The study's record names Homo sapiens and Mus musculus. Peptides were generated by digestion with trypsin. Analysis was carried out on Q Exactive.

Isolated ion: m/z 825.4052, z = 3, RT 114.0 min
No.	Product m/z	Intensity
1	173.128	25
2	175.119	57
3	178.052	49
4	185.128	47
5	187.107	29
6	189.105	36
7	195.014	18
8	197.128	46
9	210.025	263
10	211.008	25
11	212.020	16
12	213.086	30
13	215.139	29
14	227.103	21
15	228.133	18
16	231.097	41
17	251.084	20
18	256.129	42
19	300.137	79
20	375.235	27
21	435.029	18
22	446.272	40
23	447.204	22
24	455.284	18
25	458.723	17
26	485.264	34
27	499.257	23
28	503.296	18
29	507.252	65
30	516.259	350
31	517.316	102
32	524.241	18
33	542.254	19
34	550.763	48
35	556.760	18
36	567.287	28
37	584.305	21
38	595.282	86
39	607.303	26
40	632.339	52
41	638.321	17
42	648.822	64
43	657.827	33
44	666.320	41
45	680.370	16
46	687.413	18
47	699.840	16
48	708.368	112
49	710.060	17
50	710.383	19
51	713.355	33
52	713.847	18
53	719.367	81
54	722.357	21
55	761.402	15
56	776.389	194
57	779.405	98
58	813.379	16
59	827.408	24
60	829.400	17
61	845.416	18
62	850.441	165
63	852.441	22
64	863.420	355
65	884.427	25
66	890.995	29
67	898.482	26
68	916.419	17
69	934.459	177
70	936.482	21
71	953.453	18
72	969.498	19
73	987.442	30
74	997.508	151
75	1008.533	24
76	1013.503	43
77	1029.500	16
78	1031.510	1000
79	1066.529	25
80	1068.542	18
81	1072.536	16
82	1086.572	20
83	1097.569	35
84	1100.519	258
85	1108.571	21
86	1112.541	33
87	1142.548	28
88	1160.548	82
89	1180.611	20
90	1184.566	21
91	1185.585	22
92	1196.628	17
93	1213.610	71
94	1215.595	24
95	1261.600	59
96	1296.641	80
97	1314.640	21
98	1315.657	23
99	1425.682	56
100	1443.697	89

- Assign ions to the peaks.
  175.119 [y1 +R] | 375.235 [y3 +SI] | 446.272 [y4 +A] | 632.339 [y6 +DA] | 719.367 [y7 +S] | 776.389 [y8 +G] | 863.420 [y9 +S] | 934.459 [y10 +A] | 1031.510 [y11 +P] | 516.259 [y11^2] | 1160.548 [y12 +E] | 1261.600 [y13 +T] | 185.128 [b2 +LA] | 595.282 [b6] | 708.368 [b7 +I] | 779.405 [b8 +A] | 850.441 [b9 +A] | 997.508 [b10 +F] | 499.257 [b10^2] | 1100.519 [b11 +C] | 550.763 [b11^2] | 1213.610 [b12 +L] | 607.303 [b12^2] | 1314.640 [b13 +T] | 657.827 [b13^2] | 1443.697 [b14 +E] | 722.357 [b14^2] | 845.416 [y9-H2O] | 458.723 [y10-H2O^2] | 1013.503 [y11-H2O] | 507.252 [y11-H2O^2] | 1142.548 [y12-H2O] | 761.402 [b8-H2O] | 1296.641 [b13-H2O] | 648.822 [b13-H2O^2] | 1425.682 [b14-H2O] | 567.287 [a6] | 680.370 [a7] | 197.128 [internal LT-H2O] | 213.086 [internal TE-H2O] | 215.139 [internal LT] | 227.103 [internal EP] | 231.097 [internal TE] | 251.084 [internal FC] | 256.129 [internal PAS]

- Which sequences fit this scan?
  LASGEHIAAFCLTEPASGSDAASIR (confidence 99%)

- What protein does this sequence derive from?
  Complex I assembly factor ACAD9, mitochondrial (ACAD9, Q9H845, Homo sapiens), residues 169 to 193.

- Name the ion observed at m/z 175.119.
  At m/z 175.119 the ion is y1, which denotes the last residue (R), charge 1+.

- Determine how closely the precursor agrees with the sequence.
  That is an error of +1.2 ppm, since the calculated m/z is 825.4042.

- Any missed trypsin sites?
  No.